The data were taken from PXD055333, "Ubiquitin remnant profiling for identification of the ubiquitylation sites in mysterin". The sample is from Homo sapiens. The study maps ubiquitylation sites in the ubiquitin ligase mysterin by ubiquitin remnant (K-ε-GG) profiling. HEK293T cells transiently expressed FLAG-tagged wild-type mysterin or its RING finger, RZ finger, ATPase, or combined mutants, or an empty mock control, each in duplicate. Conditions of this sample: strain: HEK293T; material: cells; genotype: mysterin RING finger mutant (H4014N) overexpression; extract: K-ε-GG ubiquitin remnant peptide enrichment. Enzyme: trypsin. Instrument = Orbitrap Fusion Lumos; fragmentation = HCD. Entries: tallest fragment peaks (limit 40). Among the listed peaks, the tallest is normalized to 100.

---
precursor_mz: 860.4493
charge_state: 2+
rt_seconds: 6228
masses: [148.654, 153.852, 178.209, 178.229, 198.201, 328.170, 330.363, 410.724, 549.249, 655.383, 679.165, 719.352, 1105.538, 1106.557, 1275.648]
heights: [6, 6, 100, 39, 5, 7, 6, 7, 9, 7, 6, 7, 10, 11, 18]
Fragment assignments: 328.170: b3-H2O, 549.249: y5, 719.352: y7, 1105.538: y10, 1275.648: y12
Suggested sequence: MTLVGIISWGLGC[+57.0215]GQK
Probability correct: 0.90
Chemical formula: C76H126N20O21S2; Error: -0.4 ppm; Matched intensity: 21%; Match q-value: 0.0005